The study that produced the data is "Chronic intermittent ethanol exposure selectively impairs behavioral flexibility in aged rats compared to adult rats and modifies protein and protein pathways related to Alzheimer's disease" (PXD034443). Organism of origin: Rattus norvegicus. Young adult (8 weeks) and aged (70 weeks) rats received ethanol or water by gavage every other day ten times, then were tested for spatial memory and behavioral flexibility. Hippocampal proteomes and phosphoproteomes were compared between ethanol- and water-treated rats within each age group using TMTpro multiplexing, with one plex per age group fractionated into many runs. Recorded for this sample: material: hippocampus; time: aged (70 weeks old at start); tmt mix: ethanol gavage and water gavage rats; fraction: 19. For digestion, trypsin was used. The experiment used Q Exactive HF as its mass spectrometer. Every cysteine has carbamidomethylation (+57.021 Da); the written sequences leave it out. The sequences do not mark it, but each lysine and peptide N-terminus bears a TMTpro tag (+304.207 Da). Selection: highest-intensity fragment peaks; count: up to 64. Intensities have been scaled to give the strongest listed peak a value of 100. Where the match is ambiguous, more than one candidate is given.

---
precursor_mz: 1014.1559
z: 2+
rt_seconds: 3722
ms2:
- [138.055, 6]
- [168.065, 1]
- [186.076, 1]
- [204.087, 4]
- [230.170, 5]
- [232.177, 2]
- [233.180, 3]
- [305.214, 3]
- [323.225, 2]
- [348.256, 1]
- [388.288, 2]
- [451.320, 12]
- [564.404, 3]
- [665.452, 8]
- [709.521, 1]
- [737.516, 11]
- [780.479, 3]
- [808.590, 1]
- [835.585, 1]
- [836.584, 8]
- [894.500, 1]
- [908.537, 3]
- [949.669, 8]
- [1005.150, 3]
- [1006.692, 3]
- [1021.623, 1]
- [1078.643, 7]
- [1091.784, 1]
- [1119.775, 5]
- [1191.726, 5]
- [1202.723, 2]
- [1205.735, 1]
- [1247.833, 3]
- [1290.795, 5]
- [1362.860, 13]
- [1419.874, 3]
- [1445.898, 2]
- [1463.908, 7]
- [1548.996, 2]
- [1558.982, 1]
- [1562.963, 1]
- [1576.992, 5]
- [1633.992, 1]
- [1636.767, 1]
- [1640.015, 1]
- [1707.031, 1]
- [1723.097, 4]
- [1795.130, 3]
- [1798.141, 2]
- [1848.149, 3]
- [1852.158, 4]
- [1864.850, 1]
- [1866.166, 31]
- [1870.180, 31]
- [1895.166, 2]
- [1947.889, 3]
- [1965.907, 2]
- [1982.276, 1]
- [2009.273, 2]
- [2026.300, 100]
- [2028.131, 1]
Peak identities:
| m/z | ion |
|---|---|
| 305.214 | tag ion |
| 451.320 | y1 |
| 564.404 | y2 |
| 665.452 | y3 |
| 709.521 | a1 |
| 737.516 | b1 |
| 780.479 | y4 |
| 808.590 | a2 |
| 836.584 | b2 |
| 908.537 | y5 |
| 949.669 | b3 |
| 1005.150 | prec-18(2+) |
| 1006.692 | b4 |
| 1021.623 | y6 |
| 1078.643 | y7 |
| 1091.784 | a5 |
| 1119.775 | b5 |
| 1191.726 | y8 |
| 1247.833 | b6 |
| 1290.795 | y9 |
| 1362.860 | b7 |
| 1445.898 | b8-18 |
| 1463.908 | b8 |
| 1548.996 | a9 |
| 1558.982 | b9-18 |
| 1576.992 | b9 |
Proposed sequence: KVLGLQDTIK
Certainty: 99%
Runners-up: n/a
Elemental formula: C74[13C]21H166N16[15N]6O24
Precursor error: +0.0 ppm
Share of listed intensity explained: 35%
Measured neutral mass: 2026.297 Da